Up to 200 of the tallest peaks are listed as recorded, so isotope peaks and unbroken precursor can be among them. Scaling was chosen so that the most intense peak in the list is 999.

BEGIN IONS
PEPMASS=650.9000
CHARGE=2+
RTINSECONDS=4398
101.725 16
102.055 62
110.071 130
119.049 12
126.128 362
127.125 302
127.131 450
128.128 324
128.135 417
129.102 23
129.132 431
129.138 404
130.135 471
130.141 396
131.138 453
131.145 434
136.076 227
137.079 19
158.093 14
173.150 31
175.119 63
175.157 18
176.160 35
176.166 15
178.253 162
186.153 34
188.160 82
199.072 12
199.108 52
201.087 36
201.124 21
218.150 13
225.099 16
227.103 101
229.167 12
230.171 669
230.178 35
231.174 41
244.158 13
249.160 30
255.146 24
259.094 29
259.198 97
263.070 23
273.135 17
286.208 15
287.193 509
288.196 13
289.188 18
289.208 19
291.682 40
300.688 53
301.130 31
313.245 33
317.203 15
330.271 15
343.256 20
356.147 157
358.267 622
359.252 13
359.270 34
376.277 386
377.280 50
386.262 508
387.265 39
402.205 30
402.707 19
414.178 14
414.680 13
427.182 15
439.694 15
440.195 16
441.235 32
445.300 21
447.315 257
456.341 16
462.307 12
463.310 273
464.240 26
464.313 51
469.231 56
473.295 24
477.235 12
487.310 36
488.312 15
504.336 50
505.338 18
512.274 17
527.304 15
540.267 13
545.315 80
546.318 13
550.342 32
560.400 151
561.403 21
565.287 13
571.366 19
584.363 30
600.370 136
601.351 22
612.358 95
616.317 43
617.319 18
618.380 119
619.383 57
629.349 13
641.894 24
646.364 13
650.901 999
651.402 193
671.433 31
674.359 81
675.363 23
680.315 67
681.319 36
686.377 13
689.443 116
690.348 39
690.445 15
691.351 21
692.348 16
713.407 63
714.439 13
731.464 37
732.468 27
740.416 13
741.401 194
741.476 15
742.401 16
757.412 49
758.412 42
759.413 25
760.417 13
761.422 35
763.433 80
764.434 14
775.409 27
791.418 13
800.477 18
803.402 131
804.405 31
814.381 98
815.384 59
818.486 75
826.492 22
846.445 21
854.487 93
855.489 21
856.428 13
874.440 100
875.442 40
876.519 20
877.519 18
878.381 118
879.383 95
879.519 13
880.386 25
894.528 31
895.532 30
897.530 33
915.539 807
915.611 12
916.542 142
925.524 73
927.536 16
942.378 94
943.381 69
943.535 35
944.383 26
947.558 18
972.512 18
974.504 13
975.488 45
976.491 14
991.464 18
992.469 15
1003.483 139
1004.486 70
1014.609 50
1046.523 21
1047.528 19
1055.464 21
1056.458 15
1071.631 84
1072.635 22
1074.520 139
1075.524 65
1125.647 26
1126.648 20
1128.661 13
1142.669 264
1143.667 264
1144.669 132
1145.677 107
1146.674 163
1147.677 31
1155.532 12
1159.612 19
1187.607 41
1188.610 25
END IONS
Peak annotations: 102.055 E immonium | 126.128 tag reporter | 127.125 tag reporter | 127.131 tag reporter | 128.128 tag reporter | 128.135 tag reporter | 129.132 tag reporter | 129.138 tag reporter | 130.135 tag reporter | 130.141 tag reporter | 131.138 tag reporter | 131.145 tag reporter | 199.108 int. PE-CO | 227.103 int. PE | 230.171 tag ion | 231.174 tag ion 13C | 259.094 int. EE | 259.198 a1 | 287.193 b1 | 288.196 b1 13C | 356.147 int. PEE | 358.267 a2 | 359.252 y1-NH3 | 359.270 a2 13C | 376.277 y1 | 377.280 y1 13C | 386.262 b2 | 387.265 b2 13C | 447.315 y2 | 469.231 int. PEEI | 540.267 int. PEEIA | 560.400 y3 | 561.403 y3 13C | 584.363 a4 | 612.358 b4 | 641.894 precursor-H2O^2+ | 650.901 precursor^2+ | 651.402 precursor^2+ 13C | 671.433 y4-H2O | 689.443 y4 | 690.445 y4 13C | 713.407 a5 | 741.401 b5 | 742.401 b5 13C | 800.477 y5-H2O | 818.486 y5 | 826.492 a6 | 854.487 b6 | 855.489 b6 13C | 897.530 y6-H2O | 915.539 y6 | 916.542 y6 13C | 925.524 b7 | 1014.609 y7
Shortlist:
#1 (tmt)-GVPEEIAK(tmt) (very strong)
PTMs: a TMT 6/10/11-plex tag on the N-terminus and a TMT 6/10/11-plex tag on K8; Elemental formula: C53[13C]8H103N11[15N]2O17; Monoisotopic mass: 1299.7804 Da; Mass error: +3.9 ppm; Cleavages seen: 7 of 7; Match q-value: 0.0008; Protein match: Large ribosomal subunit protein uL16 (rplP, B8G1X3); Protein's organism: Desulfitobacterium hafniense; Neutral mass: 1299.785 Da; Termini: one end was not made by the enzyme; Residues whose order the peaks leave open: none

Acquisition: Sample organism: Desulfitobacterium hafniense DCB-2. Sample details: strain: DCB-2; material: cells; extract: OFF-Gel peptide fraction; fraction: 02. Peptides were produced with trypsin as the protease. Instrument: Orbitrap Fusion Lumos; fragmentation: HCD.